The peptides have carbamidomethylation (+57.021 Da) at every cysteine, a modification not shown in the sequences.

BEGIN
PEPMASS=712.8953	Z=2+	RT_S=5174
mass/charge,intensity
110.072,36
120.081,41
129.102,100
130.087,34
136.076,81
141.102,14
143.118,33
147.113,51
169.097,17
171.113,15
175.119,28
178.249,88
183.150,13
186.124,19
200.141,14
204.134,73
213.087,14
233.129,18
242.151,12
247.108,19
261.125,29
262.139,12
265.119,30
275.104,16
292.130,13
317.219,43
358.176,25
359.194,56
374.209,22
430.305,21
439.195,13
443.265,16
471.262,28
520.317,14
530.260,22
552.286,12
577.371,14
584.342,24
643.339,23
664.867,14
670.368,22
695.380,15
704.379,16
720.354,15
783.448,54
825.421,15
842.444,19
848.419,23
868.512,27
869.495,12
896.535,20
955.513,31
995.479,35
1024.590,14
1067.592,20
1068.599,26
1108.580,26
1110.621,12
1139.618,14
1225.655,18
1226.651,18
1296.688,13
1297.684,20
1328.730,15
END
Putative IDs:
1) KADEIYQFLLGK	very high, 99%
Modifications: none; Molecular formula: C67H105N15O19; Mass error: +3.5 ppm; Intensity explained: 43%; Bonds covered: 9 of 11; Observed mass: 1423.776 Da; Stretches of unproven order: E4-Y6
Peak assignments:
Imm-F	120.08
y1-H2O	129.10
y1-NH3	130.09
Imm-Y	136.08
y1	147.11
y2-H2O	186.12
b2	200.14
y2	204.13
y3	317.22
y4	430.31
YQF internal	439.20
IYQF internal	552.29
y5	577.37
prec-NH3(2+)	704.38
b6	720.35
b7	848.42
b8	995.48
b9	1108.58
y9	1110.62
y10	1225.66
y10 M+1	1226.65
y11	1296.69
y11 M+1	1297.68

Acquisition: Organism of origin: Moorella thermoacetica ATCC 39073. Recorded for this sample: strain: ATCC 39073. The protease here was trypsin. Which instrument and fragmentation? Orbitrap Fusion Lumos and HCD.